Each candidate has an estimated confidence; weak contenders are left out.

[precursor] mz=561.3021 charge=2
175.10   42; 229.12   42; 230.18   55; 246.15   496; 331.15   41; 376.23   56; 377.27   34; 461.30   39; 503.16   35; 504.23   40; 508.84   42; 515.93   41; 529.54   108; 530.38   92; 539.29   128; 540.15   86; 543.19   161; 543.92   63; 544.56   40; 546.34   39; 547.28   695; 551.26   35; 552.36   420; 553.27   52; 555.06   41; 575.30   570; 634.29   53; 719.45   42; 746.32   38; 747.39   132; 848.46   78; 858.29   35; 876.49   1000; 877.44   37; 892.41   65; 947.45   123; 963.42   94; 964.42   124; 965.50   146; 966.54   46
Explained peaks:
mz,ion
175.10,y1
229.12,y2-NH3
246.15,y2
331.15,b1
547.28,b3
552.36,precursor-H2O++
575.30,y5
634.29,b4
719.45,a5
747.39,b5
848.46,a6
876.49,b6
877.44,b6 isotope
947.45,b7
Possible peptides: {"[TMT6plex]-TTDSLEAR": 0.99}
Elemental formula: C43[13C]4H81N12[15N]O18 | Share of listed intensity explained: 69% | Bond coverage: 6 of 7 | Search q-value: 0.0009 | Source protein: Collagen alpha-1(XVIII) chain (Col18a1, A0A8I6GLR1) | Species: Rattus norvegicus | Residues the ladder does not order: T2-D3

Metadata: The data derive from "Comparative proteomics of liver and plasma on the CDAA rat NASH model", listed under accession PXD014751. Taxonomy: Rattus norvegicus. Liver homogenised, or plasma depleted of six abundant proteins; SDS denaturation, TCEP/iodoacetamide, acetone precipitation, trypsin/LysC digest, TMT labelling, high-pH reversed-phase fractionation into 8 fractions; nanoLC C18 75 cm, Orbitrap Fusion Lumos SPS-MS3. Experimental condition: strain: Han Wistar (RjHan:WI); time: 12 weeks on diet; diet: CDAA and CSAA animals mixed in one TMT plex. The peptides come from proteins digested with trypsin. Spectra from Orbitrap Fusion Lumos, fragmentation method CID. Expect fragment mass errors of up to 0.5 m/z.